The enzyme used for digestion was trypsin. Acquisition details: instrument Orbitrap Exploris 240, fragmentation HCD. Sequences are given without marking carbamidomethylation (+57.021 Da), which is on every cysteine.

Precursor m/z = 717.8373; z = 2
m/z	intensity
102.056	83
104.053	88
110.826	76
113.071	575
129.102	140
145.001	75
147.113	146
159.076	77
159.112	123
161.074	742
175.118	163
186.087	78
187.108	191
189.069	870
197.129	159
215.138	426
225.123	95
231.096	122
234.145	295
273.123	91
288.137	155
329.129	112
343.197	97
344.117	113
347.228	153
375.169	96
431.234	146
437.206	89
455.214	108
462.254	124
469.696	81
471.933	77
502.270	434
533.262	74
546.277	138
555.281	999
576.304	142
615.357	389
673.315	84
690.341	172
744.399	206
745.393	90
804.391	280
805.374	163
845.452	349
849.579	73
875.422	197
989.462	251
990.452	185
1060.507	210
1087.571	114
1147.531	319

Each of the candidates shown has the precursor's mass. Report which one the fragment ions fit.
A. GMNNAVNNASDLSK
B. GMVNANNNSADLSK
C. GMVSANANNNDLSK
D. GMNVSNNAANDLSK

Candidate C, GMVSANANNNDLSK.

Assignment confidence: confident
Marked peaks: b2 = 189.069; a2 = 161.074; y11 = 1147.531; y2 = 234.145; y7 = 804.391; y9 = 989.462; y10 = 1060.507; y8 = 875.422; y6 = 690.341; b3 = 288.137; y3 = 347.228; y1 = 147.113; y5 = 576.304; y1-H2O = 129.102; y4 = 462.254; int. NND = 344.117; b4 = 375.169; M immonium = 104.053; y6-NH3 = 673.315